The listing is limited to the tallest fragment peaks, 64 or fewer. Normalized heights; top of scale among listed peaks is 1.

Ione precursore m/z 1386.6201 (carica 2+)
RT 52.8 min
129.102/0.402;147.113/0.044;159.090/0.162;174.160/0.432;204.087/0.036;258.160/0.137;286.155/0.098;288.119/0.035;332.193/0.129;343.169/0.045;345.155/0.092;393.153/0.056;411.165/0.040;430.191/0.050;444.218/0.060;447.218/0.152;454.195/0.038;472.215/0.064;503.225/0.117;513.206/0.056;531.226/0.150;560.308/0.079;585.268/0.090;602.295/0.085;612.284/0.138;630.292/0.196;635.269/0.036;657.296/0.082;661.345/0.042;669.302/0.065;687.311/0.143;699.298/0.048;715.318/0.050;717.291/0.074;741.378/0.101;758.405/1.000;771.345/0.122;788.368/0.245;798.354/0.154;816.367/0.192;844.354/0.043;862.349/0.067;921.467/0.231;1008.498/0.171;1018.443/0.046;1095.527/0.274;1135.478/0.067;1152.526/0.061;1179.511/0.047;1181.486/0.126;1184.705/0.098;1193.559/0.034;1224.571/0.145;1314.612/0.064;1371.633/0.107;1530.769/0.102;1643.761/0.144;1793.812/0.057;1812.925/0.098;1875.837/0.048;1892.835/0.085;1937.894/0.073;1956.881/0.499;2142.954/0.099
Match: WVGETGWPTDGTNFESSYPTLDNAK (0.99)
PTMs: none
Molecular formula: C124H174N30O43
Monoisotopic mass: 2771.2351 Da
Mass error: -3.4 ppm
Intensity explained: 65%
Measured neutral mass: 2771.226 Da
Residues the ladder does not order: W1-V2, G3-E4, T5-G6, P8-D10, G11-N13, N23-A24
Peak labels:
147.113: y1+
332.193: y3+
447.218: y4+
560.308: y5+
661.345: y6+
758.405: y7+
921.467: y8+
1008.498: y9+
1095.527: y10+
1224.571: y11+
1371.633: y12+
1643.761: y15+
1956.881: y18+
2142.954: y19+
286.155: b2+
472.215: b4+
630.292: b6+
816.367: b7+
129.102: y1-H2O+
430.191: y4-NH3+
741.378: y7-NH3+
612.284: b6-H2O+
798.354: b7-H2O+
258.160: a2+
602.295: a6+
788.368: a7+
288.119: GET internal
345.155: TGW internal
159.090: imm W

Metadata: Proteins were cut into peptides with trypsin.